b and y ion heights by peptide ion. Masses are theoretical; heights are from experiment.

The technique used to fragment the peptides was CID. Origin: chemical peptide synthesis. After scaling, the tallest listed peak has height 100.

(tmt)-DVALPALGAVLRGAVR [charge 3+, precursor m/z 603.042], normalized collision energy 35
175.12	6	y1
274.19	1	y2
345.20	20	b1
385.75	3	y7++
402.25	15	y4
421.27	3	y8++
444.27	11	b2
449.78	3	y9++
506.32	4	y10++
515.30	29	b3
541.84	11	y11++
558.35	2	y5
590.37	17	y12++
628.39	65	b4
646.91	11	y13++
671.43	2	y6
682.43	32	y14++
703.44	16	b12++
725.44	1	b5
731.96	41	y15++
767.47	46	b14++
770.50	1	y7
796.48	33	b6
817.00	100	b15++
841.54	1	y8
898.56	3	y9
909.56	4	b7
966.58	2	b8
1037.62	3	b9
1136.69	2	b10
1179.73	2	y12

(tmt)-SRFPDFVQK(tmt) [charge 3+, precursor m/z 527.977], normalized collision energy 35
237.16	4	b2++
310.69	1	b3++
376.28	7	y1
416.73	100	b5++
481.78	1	y6++
490.26	5	b6++
504.33	14	y2
539.80	2	b7++
603.40	13	y3
750.47	32	y4
832.45	1	b5
962.55	3	y6

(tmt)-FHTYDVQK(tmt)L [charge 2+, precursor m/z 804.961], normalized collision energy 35
377.24	26	b1
489.36	17	y2
514.30	23	b2
615.35	14	b3
616.85	12	y8++
617.42	22	y3
716.49	100	y4
739.41	48	b8++
778.41	10	b4
831.51	24	y5
893.44	93	b5
992.50	12	b6
994.58	38	y6
1095.62	42	y7
1120.56	14	b7
1232.68	38	y8

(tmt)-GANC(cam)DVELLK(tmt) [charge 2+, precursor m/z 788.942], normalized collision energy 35
287.19	4	b1
358.23	10	b2
376.28	47	y1
472.27	12	b3
489.36	30	y2
602.44	47	y3
632.30	4	b4
731.49	27	y4
747.33	100	b5
830.55	89	y5
846.40	20	b6
945.58	8	y6
975.44	49	b7
1088.52	33	b8
1105.61	16	y7
1201.61	43	b9
1219.66	18	y8
1290.69	6	y9

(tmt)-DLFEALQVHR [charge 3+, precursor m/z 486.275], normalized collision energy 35
156.59	2	y2++
175.12	19	y1
206.13	2	y3++
270.16	5	y4++
312.18	32	y2
326.70	20	y5++
345.20	3	b1
362.22	34	y6++
411.25	68	y3
426.74	3	y7++
458.28	24	b2
539.30	100	y4
556.81	2	y9++
605.35	29	b3
641.85	19	b9++
652.39	31	y5
723.43	18	y6
734.39	66	b4
805.43	84	b5
852.47	3	y7
918.51	13	b6
1046.57	4	b7
1145.64	4	b8

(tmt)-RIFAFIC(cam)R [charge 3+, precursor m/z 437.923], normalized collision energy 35
175.12	26	y1
193.64	18	b1++
224.62	4	y3++
250.18	5	b2++
298.15	7	y4++
323.72	13	b3++
335.15	38	y2
359.23	18	b4++
386.27	7	b1
448.23	58	y3
463.75	3	y7++
489.31	100	b6++
499.36	13	b2
569.33	67	b7++
595.30	89	y4
646.42	7	b3
666.34	37	y5
717.46	25	b4
813.41	12	y6
864.53	16	b5
926.49	4	y7
977.61	3	b6

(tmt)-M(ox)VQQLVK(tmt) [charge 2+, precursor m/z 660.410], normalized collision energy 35
376.28	100	y1
377.21	50	b1
845.48	50	b5
943.61	50	y6
944.54	100	b6

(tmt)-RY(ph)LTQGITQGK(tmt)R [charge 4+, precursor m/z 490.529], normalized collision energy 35
175.12	6	y1
193.64	2	b1++
266.69	1	y2++
273.51	1	y5+++
295.20	5	y3++
315.15	12	b2++
359.23	7	y4++
371.70	11	b3++
372.89	5	y8+++
386.27	3	b1
406.58	2	y9+++
409.76	21	y5++
422.22	12	b4++
444.27	3	y10+++
466.30	100	y6++
486.25	7	b5++
494.81	8	y7++
514.76	37	b6++
525.28	2	y11+++
532.38	2	y2
558.84	43	y8++
571.30	27	b7++
589.40	6	y3
595.67	63	b11+++
609.36	22	y9++
621.83	4	b8++
629.30	4	b2
665.90	16	y10++
685.86	5	b9++
714.37	4	b10++
742.39	2	b3
787.42	4	y11++
843.43	1	b4

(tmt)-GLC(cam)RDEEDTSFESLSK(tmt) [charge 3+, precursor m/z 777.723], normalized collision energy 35
287.19	2	b1
358.71	15	b4++
376.28	38	y1
396.74	1	y5++
400.28	4	b2
416.22	21	b5++
463.31	44	y2
480.74	5	b6++
513.79	67	y7++
545.26	13	b7++
560.31	7	b3
564.31	1	y8++
576.39	18	y3
602.78	100	b8++
621.82	5	y9++
653.30	7	b9++
663.42	43	y4
686.35	7	y10++
696.82	18	b10++
716.41	3	b4
750.87	13	y11++
770.35	15	b11++
792.47	14	y5
831.43	5	b5
834.87	49	b12++
878.39	36	b13++
886.43	2	y13++
934.93	26	b14++
939.53	11	y6
960.48	1	b6
966.45	5	y14++
978.45	16	b15++
1022.99	3	y15++
1026.57	10	y7
1089.52	10	b7
1127.61	41	y8
1204.55	7	b8
1242.64	4	y9
1305.59	10	b9
1371.68	5	y10
1392.63	1	b10
1500.73	4	y11
1668.74	1	b12